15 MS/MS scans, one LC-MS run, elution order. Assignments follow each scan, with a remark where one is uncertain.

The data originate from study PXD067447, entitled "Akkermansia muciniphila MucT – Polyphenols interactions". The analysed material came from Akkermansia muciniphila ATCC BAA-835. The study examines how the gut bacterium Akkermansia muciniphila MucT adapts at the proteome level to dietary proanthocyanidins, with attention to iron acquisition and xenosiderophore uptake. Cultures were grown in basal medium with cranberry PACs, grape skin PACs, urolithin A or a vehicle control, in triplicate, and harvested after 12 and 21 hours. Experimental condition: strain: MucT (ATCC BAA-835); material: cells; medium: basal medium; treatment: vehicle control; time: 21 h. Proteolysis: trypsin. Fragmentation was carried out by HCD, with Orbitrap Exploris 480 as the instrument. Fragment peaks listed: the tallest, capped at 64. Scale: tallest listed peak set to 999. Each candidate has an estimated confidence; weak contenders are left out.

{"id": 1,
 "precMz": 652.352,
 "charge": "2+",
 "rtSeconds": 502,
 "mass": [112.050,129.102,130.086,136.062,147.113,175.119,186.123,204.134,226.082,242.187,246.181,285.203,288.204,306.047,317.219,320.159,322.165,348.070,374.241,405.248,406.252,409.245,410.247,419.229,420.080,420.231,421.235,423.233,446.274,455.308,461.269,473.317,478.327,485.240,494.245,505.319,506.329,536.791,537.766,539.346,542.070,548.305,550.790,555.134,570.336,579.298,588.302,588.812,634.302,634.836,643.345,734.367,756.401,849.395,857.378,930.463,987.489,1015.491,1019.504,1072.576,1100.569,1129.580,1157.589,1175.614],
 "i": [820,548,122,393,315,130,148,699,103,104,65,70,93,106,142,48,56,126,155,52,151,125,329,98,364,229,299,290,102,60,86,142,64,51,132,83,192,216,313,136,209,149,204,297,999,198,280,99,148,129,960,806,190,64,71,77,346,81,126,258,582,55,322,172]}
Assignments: 570.336 b(5)+ | 643.345 precursor-H2O++ | 734.367 y(8)+ | 204.134 y(2)+ | 1100.569 b(11)+ | 129.102 y(1)-H2O+ | 987.489 b(10)+ | 1157.589 b(12)+ | 147.113 y(1)+ | 588.302 y(12)++ | 1072.576 a(11)+ | 550.790 b(11)++ | 579.298 b(12)++ | 756.401 b(7)+ | 1175.614 y(12)+ | 374.241 y(4)+ | 548.305 y(6)+ | 186.123 y(2)-H2O+ | 317.219 y(3)+ | 494.245 b(10)++ | 1019.504 y(11)+ | 130.086 y(1)-NH3+ | 461.269 y(5)+ | 930.463 b(9)+ | 285.203 b(2)+ | 849.395 y(9)+ | 455.308 b(4)+ | 485.240 b(10)-H2O++
Sequence: KRLGN[+0.9840]GESSGLGK [99%]

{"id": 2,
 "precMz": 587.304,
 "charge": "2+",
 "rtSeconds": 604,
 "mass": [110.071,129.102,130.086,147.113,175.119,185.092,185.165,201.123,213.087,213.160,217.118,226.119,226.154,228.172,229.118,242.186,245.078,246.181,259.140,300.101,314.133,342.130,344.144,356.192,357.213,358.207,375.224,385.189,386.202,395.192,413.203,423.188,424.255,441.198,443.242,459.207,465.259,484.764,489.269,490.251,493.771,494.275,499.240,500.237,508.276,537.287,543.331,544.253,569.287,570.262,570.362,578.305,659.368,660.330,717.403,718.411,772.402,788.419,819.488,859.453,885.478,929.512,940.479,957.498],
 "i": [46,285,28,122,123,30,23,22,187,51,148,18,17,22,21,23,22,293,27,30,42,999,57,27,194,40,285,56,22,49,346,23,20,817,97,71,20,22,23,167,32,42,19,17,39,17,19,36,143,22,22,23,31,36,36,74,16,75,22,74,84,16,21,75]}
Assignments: 246.181 y(2)+ | 129.102 y(1)-H2O+ | 147.113 y(1)+ | 788.419 y(8)+ | 859.453 y(9)+ | 494.275 y(10)++ | 358.207 a(4)+ | 659.368 y(7)+ | 130.086 y(1)-NH3+ | 489.269 y(5)+ | 578.305 precursor-H2O++ | 386.202 b(4)+ | 228.172 y(2)-H2O+
Sequence: ADKAEAVGDAVK [85%]; or another sequence or form [15%]

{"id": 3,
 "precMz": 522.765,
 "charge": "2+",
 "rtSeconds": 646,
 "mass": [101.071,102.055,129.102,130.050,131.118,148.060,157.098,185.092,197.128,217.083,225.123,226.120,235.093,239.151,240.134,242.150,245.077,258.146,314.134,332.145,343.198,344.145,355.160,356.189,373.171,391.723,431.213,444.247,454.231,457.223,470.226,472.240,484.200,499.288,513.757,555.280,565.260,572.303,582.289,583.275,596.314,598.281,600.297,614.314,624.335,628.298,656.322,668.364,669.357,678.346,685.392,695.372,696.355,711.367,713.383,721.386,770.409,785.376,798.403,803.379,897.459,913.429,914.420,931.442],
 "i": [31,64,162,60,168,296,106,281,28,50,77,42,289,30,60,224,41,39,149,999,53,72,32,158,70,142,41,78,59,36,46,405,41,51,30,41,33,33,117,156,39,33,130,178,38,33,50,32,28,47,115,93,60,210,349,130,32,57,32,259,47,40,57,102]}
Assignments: no ion series assigned
Sequence: no peptide assigned

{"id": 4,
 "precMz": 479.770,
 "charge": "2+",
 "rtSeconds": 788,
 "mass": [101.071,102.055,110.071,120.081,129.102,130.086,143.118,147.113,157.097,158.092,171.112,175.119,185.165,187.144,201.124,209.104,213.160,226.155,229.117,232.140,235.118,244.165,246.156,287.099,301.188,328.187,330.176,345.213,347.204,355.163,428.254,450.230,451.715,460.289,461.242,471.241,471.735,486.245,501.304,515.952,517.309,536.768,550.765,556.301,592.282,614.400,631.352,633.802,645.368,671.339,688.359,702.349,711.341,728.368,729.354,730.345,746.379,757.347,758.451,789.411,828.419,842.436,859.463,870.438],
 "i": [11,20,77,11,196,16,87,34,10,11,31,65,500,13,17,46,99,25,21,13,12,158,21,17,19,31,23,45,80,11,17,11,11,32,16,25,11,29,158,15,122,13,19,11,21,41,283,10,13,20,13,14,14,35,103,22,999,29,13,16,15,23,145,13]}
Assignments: 746.379 y(7)+ | 185.165 a(2)+ | 631.352 y(6)+ | 859.463 y(8)+ | 517.309 y(5)+ | 729.354 y(7)-NH3+ | 213.160 b(2)+ | 143.118 int. GI-CO | 347.204 y(3)+ | 175.119 y(1)+ | 728.368 y(7)-H2O+ | 460.289 y(4)+ | 328.187 b(3)+ | 171.112 int. GI | 842.436 y(8)-NH3+ | 330.176 y(3)-NH3+ | 246.156 y(2)+ | 229.117 int. ID | 287.099 int. DNG | 201.124 int. ID-CO | 158.092 y(1)-NH3+
Sequence: VIDNGITAR [99%]

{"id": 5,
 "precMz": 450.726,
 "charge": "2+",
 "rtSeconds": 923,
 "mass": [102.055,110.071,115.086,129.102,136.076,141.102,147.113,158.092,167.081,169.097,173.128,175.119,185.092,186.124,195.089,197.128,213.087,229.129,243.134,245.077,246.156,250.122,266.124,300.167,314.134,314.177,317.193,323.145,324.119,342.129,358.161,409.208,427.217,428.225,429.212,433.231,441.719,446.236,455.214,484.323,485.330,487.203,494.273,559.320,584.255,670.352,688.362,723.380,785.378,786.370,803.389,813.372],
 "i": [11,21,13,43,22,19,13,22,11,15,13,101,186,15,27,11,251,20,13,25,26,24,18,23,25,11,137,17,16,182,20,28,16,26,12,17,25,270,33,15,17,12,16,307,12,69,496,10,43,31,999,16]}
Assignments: 803.389 y(7)+ | 688.362 y(6)+ | 559.320 y(5)+ | 446.236 y(4)+ | 213.087 b(2)+ | 185.092 a(2)+ | 342.129 b(3)+ | 317.193 y(3)+ | 175.119 y(1)+ | 670.352 y(6)-H2O+ | 785.378 y(7)-H2O+ | 455.214 b(4)+ | 786.370 y(7)-NH3+ | 246.156 y(2)+ | 428.225 y(4)-H2O+ | 441.719 precursor-H2O++ | 314.134 a(3)+ | 245.077 int. DE | 300.167 y(3)-NH3+ | 158.092 y(1)-NH3+ | 229.129 y(2)-NH3+ | 358.161 int. DEL | 324.119 b(3)-H2O+ | 427.217 a(4)+ | 243.134 int. EL | 584.255 b(5)+ | 487.203 int. DELE | 429.212 y(4)-NH3+ | 102.055 imm E
Sequence: PDELEAAR [99%]

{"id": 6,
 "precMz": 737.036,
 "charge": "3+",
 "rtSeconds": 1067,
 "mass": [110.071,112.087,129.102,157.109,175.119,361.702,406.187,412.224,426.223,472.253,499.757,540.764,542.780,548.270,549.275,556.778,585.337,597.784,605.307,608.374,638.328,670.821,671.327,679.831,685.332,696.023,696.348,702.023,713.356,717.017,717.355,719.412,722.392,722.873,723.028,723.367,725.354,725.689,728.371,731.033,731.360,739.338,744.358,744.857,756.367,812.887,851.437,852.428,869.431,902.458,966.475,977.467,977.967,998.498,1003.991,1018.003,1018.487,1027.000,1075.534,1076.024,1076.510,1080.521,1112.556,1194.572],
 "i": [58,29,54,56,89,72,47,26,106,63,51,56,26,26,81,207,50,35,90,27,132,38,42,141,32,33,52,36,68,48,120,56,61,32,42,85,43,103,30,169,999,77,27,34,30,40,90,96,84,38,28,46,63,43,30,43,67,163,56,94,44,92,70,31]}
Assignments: 731.360 precursor-NH3+++ | 556.778 b(9)++ | 731.033 precursor-H2O+++ | 1027.000 y(17)++ | 679.831 y(11)++ | 426.223 b(7)++ | 852.428 y(7)-NH3+ | 1080.521 y(9)-NH3+ | 605.307 b(10)++ | 851.437 b(7)+ | 175.119 y(1)+ | 869.431 y(14)++ | 549.275 y(9)++ | 739.338 y(6)-NH3+ | 361.702 b(6)++ | 1112.556 b(9)+ | 1018.487 y(17)-NH3++ | 472.253 b(4)+ | 977.967 y(16)++ isotope | 722.392 b(6)+ | 110.071 imm H | 157.109 y(1)-H2O+ | 540.764 y(9)-NH3++ | 499.757 b(8)++ | 585.337 b(5)+ | 406.187 y(3)+ | 977.467 y(16)++ | 1018.003 b(17)++ | 998.498 b(8)+ | 671.327 y(11)-NH3++ | 812.887 y(13)++ | 670.821 b(11)++ | 902.458 b(15)++ | 597.784 y(10)-NH3++ | 744.857 y(12)++ isotope | 1194.572 y(10)-NH3+ | 756.367 y(6)+ | 112.087 imm R-NH3 | 744.358 y(12)++ | 548.270 b(9)-NH3++
Sequence: RVSELHEFNPMLGHRGC[+71.0371]R [75%]; or another sequence or form [25%]

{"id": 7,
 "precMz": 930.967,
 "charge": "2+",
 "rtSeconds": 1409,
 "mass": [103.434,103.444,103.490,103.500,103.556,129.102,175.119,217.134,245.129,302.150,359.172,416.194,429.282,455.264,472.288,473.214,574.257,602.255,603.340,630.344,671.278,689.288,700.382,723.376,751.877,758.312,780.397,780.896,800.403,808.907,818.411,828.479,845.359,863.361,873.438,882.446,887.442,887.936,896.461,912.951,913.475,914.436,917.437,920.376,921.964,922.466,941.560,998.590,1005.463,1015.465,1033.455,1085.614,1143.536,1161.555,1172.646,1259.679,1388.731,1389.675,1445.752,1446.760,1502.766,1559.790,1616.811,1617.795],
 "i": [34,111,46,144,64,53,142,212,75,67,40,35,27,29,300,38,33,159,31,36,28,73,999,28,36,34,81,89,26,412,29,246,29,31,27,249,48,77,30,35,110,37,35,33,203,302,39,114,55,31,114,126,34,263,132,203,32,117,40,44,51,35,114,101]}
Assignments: 700.382 y(6)+ | 808.907 y(17)++ | 922.466 precursor-H2O++ isotope | 472.288 y(4)+ | 1161.555 b(13)+ | 882.446 y(18)++ | 828.479 y(7)+ | 217.134 a(2)+ | 921.964 precursor-H2O++ | 1259.679 y(12)+ | 602.255 b(7)+ | 175.119 y(1)+ | 1172.646 y(11)+ | 1085.614 y(10)+ | 1616.811 y(17)+ | 998.590 y(9)+ | 1033.455 b(12)+ | 780.896 y(16)++ isotope | 780.397 y(16)++ | 245.129 b(2)+ | 689.288 b(8)+ | 302.150 b(3)+ | 1005.463 a(12)+ | 1502.766 y(15)+ | 1446.760 y(14)+ isotope | 1445.752 y(14)+ | 359.172 b(4)+ | 941.560 y(8)+ | 473.214 b(6)+ | 630.344 y(12)++ | 416.194 b(5)+ | 1559.790 y(16)+ | 1143.536 b(13)-H2O+ | 758.312 b(9)-H2O+ | 920.376 b(11)+ | 1388.731 y(13)+ | 863.361 b(10)+ | 455.264 y(4)-NH3+ | 723.376 y(14)++ | 671.278 b(8)-H2O+ | 873.438 y(18)-H2O++
Sequence: PFGGGGESSSGLKPMPSIR [99%]

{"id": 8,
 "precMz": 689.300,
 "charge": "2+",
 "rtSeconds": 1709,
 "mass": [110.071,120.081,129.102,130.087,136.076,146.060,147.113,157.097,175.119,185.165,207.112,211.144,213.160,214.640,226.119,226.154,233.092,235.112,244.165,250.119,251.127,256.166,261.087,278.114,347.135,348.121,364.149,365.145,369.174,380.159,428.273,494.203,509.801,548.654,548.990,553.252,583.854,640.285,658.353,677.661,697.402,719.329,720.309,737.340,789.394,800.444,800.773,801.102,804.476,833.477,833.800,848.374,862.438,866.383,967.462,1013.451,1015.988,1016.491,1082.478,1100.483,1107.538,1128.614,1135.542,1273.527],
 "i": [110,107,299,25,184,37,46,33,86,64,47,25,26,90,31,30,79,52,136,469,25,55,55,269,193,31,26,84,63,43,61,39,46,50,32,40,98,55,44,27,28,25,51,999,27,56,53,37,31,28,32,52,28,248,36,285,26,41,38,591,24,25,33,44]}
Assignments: 737.340 y(6)+ | 1100.483 y(9)+ | 250.119 a(2)+ | 1013.451 y(8)+ | 278.114 b(2)+ | 866.383 y(7)+ | 347.135 b(3)-H2O+ | 136.076 imm Y | 120.081 imm F | 175.119 y(1)+ | 365.145 b(3)+ | 369.174 y(6)++ | 261.087 b(2)-NH3+ | 640.285 y(5)+ | 848.374 y(7)-H2O+ | 553.252 y(4)+ | 494.203 b(4)-H2O+ | 1082.478 y(9)-H2O+ | 348.121 b(3)-NH3+ | 364.149 int. SFE | 719.329 y(6)-H2O+
Sequence: NYSFEPSGFC[+71.0371]R [70%]; or another sequence or form [30%]

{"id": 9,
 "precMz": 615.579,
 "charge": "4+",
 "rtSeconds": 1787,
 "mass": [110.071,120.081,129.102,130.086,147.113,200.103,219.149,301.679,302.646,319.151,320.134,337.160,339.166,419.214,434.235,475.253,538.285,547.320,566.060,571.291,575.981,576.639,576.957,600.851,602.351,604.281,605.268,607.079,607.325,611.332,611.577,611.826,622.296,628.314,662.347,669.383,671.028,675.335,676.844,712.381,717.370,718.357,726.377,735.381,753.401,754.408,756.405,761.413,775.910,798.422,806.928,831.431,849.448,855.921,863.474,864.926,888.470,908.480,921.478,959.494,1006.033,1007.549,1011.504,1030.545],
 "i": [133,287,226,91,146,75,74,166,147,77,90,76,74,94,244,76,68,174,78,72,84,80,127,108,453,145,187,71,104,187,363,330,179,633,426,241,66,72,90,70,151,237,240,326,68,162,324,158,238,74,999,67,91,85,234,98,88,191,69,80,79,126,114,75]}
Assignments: 628.314 b(10)++ | 662.347 y(6)+ | 120.081 imm F | 434.235 y(4)+ | 726.377 b(12)++ | 775.910 b(13)++ | 908.480 y(8)+ | 547.320 y(5)+ | 754.408 b(6)+ isotope | 761.413 y(7)+ | 717.370 b(12)-H2O++ | 110.071 imm H | 1007.549 y(9)+ | 419.214 b(10)+++ | 130.086 b(3)+++ | 849.448 b(14)++ | 676.844 b(11)++ | 475.253 int. FVDI | 571.291 b(9)++ | 753.401 b(6)+
Sequence: MKKDIHPQYNPVVFVDITTGR selected as M+1 [99%]

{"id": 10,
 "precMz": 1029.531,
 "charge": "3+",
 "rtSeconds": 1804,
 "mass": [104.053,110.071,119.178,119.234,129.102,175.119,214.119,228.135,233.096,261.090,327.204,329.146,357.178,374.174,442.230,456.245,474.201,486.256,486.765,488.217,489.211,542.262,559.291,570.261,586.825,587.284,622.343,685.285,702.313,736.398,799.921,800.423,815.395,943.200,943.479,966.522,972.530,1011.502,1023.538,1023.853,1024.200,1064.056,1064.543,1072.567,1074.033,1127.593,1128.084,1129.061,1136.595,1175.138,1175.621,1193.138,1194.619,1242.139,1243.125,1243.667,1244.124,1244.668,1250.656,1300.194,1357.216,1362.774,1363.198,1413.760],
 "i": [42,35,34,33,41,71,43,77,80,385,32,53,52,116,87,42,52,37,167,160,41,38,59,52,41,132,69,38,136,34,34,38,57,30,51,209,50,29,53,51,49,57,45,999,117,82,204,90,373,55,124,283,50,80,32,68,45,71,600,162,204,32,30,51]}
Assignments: 1072.567 y(20)++ | 1250.656 y(23)++ | 261.090 b(2)+ | 1136.595 y(21)++ | 1193.138 y(22)++ | 966.522 y(18)++ | 1128.084 y(21)-NH3++ | 1357.216 y(25)++ | 486.765 y(9)++ | 1300.194 y(24)++ | 488.217 b(4)+ | 702.313 b(6)+ | 587.284 b(5)+ | 374.174 b(3)+ | 442.230 int. INVD | 1127.593 y(21)-H2O++ | 233.096 a(2)+ | 1242.139 y(23)-NH3++ | 228.135 int. IN | 175.119 y(1)+ | 1244.668 y(12)+ isotope | 622.343 y(12)++ | 1243.667 y(12)+ | 559.291 a(5)+ | 1064.056 y(20)-NH3++ | 815.395 b(7)+ | 1023.538 precursor-H2O+++ | 329.146 int. NVD | 570.261 b(5)-NH3+ | 357.178 int. EIN | 1413.760 y(26)++ | 1023.853 precursor-NH3+++ | 972.530 y(9)+ | 214.119 int. NV | 456.245 int. EINV | 104.053 imm M | 586.825 y(11)++ | 685.285 b(6)-NH3+ | 327.204 int. INV
Sequence: MEINVDIQPDC[+71.0371]TATLKASIPAETTAARR [35%]; or another sequence or form [65%]

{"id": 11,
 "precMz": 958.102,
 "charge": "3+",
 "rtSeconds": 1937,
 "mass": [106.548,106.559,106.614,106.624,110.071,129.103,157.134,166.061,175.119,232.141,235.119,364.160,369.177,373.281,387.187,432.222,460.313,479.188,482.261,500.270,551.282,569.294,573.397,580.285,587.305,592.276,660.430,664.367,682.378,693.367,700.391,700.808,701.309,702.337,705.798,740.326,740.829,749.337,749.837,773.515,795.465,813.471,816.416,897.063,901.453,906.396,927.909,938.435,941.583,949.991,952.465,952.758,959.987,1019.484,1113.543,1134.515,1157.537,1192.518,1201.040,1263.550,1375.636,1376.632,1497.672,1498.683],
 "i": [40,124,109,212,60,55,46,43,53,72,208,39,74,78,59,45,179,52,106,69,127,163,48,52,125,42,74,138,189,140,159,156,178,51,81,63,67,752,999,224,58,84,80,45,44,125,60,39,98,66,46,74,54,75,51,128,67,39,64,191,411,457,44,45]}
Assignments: 749.837 y(13)++ isotope | 749.337 y(13)++ | 1376.632 b(13)+ isotope | 1375.636 b(13)+ | 1263.550 y(11)+ | 701.309 y(12)++ isotope | 700.808 y(12)++ | 1134.515 y(10)+ | 906.396 y(8)+ | 1019.484 y(9)+ | 232.141 y(2)+ | 740.829 y(13)-NH3++ | 740.326 y(13)-H2O++ | 110.071 imm H | 175.119 y(1)+ | 479.188 int. DPHE | 1113.543 b(11)+ | 157.134 a(2)+ | 432.222 y(4)+ | 1498.683 y(13)+ isotope | 1497.672 y(13)+ | 592.276 int. PHEDI | 364.160 int. PHE
Sequence: ALNC[+71.0371]SGGPKVDFDPHEDICEEIAEGR [35%]; or another sequence or form [65%]

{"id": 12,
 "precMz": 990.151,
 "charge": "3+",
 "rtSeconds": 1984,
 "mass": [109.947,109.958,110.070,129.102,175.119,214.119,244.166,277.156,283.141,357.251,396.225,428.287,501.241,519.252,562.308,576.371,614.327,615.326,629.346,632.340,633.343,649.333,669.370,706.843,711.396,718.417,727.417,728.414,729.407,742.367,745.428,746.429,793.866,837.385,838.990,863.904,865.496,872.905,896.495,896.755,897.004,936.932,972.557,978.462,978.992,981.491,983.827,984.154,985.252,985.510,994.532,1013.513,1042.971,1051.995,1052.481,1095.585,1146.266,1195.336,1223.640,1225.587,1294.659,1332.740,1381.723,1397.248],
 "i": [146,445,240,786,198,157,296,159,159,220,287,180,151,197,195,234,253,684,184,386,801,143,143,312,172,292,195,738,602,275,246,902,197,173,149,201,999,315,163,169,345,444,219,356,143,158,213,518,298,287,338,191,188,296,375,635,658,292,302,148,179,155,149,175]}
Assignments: 865.496 y(7)+ | 1095.585 y(9)+ | 984.154 precursor-NH3+++ | 936.932 b(16)++ | 978.462 b(17)-H2O++ | 994.532 y(8)+ | 872.905 b(15)++ | 706.843 b(11)++ | 1223.640 y(10)+ | 1051.995 b(18)++ | 742.367 b(12)++ | 110.070 imm H | 983.827 precursor-H2O+++ | 863.904 b(15)-H2O++ | 175.119 y(1)+ | 793.866 b(13)++ | 1013.513 b(8)+ | 1042.971 b(18)-H2O++ | 1294.659 y(11)+ | 837.385 b(14)++ | 1381.723 y(12)+ | 1225.587 y(21)-H2O++ | 669.370 y(5)+ | 649.333 b(10)++
Sequence: EKELDRIEHFDACSAQTEPVFLAYR selected as M+1 [98%]

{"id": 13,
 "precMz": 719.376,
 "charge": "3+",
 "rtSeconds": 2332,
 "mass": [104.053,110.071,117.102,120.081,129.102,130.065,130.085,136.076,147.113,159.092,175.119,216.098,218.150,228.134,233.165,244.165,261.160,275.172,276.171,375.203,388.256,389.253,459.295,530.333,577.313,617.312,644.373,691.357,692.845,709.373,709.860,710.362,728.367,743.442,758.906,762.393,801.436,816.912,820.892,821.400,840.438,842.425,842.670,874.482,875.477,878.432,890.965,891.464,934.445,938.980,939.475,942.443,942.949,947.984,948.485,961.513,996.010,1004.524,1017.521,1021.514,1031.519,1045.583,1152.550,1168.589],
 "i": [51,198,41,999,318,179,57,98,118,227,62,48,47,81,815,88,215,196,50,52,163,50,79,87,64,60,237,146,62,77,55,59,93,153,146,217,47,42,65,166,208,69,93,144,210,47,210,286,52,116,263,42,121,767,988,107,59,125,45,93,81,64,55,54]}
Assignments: 120.081 imm F | 948.485 y(17)++ isotope | 233.165 a(2)+ | 947.984 y(17)++ | 129.102 y(1)-H2O+ | 891.464 y(16)++ isotope | 939.475 y(17)-NH3++ | 644.373 y(7)+ | 159.092 imm W | 261.160 b(2)+ | 890.965 y(16)++ | 840.438 y(15)++ | 275.172 y(3)+ | 388.256 y(4)+ | 743.442 y(8)+ | 758.906 y(14)++ | 874.482 y(9)+ | 1004.524 y(18)++ | 147.113 y(1)+ | 938.980 y(17)-H2O++ | 961.513 y(10)+ | 136.076 imm Y | 530.333 y(6)+ | 228.134 int. LN | 459.295 y(5)+ | 709.373 y(13)++ | 996.010 b(18)-H2O++ | 130.085 y(1)-NH3+ | 375.203 b(3)+ | 104.053 imm M | 216.098 int. NT | 218.150 y(2)+
Sequence: FLNTYVRNWSMVNAALGAK selected as M+1 [99%]

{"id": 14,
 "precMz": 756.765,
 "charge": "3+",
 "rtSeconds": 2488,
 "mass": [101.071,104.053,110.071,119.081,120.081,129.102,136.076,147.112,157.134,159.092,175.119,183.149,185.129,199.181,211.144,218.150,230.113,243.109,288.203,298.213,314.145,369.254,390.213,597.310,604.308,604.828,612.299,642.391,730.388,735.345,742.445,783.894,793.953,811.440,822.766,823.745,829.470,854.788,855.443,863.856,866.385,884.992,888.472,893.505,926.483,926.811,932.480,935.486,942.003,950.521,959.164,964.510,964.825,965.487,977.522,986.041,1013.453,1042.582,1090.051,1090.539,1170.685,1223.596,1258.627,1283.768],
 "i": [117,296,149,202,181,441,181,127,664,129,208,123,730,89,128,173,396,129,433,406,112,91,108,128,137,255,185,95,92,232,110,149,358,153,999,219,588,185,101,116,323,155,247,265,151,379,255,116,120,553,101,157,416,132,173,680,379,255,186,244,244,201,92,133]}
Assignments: 185.129 b(2)+ | 986.041 y(19)++ | 157.134 a(2)+ | 829.470 y(16)++ | 950.521 y(18)++ | 129.102 y(1)-H2O+ | 298.213 b(3)+ | 793.953 y(15)++ | 893.505 y(17)++ | 1042.582 y(20)++ | 1170.685 y(11)+ | 218.150 y(2)+ | 977.522 y(19)-NH3++ | 884.992 y(17)-NH3++ | 1283.768 y(12)+ | 147.112 y(1)+ | 942.003 y(18)-NH3++ | 101.071 imm Q | 314.145 int. ANQ | 742.445 y(14)++ | 642.391 y(12)++ | 369.254 b(4)+
Sequence: ALLANQACSLILN[-17.0265]GRITTTLAK [65%]; or another sequence or form [35%]

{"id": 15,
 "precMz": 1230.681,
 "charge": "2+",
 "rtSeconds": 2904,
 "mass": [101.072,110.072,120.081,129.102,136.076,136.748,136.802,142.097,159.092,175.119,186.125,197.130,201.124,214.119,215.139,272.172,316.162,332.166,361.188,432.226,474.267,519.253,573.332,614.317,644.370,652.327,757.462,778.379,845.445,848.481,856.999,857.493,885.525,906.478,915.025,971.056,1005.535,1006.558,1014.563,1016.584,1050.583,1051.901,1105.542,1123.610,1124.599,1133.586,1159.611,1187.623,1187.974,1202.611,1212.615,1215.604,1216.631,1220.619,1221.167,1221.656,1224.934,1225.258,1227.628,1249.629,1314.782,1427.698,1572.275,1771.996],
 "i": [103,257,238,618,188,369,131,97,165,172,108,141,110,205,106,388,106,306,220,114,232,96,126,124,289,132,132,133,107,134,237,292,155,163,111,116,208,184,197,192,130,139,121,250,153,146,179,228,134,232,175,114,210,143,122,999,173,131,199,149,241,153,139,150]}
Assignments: 1221.656 precursor-NH3++ | 857.493 y(16)++ isotope | 644.370 y(6)+ | 1123.610 y(21)++ | 1314.782 y(12)+ | 120.081 imm F | 856.999 y(16)++ | 474.267 y(4)+ | 361.188 b(3)+ | 214.119 b(2)+ | 1014.563 y(19)++ | 1016.584 y(9)+ | 175.119 y(1)+ | 848.481 y(16)-NH3++ | 757.462 y(7)+ | 573.332 y(5)+ | 1221.167 precursor-H2O++ | 971.056 y(18)++ | 432.226 b(4)+ | 186.125 a(2)+ | 101.072 imm Q | 519.253 b(5)+
Sequence: NVFASIDQNGVGKLMKIAVELGR selected as M+1 [99%]